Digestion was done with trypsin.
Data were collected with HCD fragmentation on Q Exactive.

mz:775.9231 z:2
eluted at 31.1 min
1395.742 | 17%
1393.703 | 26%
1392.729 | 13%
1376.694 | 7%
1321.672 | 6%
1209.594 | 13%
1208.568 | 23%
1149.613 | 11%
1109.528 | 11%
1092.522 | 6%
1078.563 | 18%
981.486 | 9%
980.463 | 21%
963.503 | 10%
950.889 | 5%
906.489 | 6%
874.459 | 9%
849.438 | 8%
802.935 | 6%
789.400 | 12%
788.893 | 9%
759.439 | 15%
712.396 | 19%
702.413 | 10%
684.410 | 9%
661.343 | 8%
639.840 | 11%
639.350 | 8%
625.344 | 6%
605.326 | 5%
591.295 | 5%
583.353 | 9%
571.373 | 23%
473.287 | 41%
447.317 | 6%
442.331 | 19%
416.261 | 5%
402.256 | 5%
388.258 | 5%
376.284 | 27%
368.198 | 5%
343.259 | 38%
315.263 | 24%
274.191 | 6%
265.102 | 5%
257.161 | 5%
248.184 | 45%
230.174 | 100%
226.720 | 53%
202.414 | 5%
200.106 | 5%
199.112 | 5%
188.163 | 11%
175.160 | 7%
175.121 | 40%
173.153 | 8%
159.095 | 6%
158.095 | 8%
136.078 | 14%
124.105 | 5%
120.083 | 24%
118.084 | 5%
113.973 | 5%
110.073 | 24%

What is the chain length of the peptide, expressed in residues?
A total of 12 residues.

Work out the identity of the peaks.
m/z 120.08: F immonium
m/z 158.10: y1-NH3
m/z 175.12: y1
m/z 200.11: internal-AQ
m/z 230.17: cleaved tag
m/z 257.16: y2-NH3
m/z 274.19: y2
m/z 315.26: a1
m/z 343.26: b1
m/z 402.26: y3
m/z 442.33: b2
m/z 473.29: y4
m/z 571.37: b3
m/z 684.41: b4-H2O
m/z 702.41: b4
m/z 759.44: b5
m/z 849.44: y8
m/z 906.49: b6
m/z 963.50: b7
m/z 980.46: y9
m/z 1078.56: b8
m/z 1092.52: y10-NH3
m/z 1109.53: y10
m/z 1149.61: b9
m/z 1208.57: y11
m/z 1376.69: b11

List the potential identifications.
[+229.1629]-LVEMGFGDAQVR
Match confidence: almost certain
Next best: none

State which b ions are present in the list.
b1, b2, b3, b4, b5, b6, b7, b8, b9 and b11.

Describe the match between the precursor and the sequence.
Expected m/z 775.9136; deviation +12.3 ppm.

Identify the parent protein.
Ubiquitin-conjugating enzyme E2 27 (UBC27, Q9FI61), residues 161 to 172.

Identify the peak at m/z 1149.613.
The m/z 1149.613 peak is b9, meaning the first 9 residues (LVEMGFGDA), charge 1+.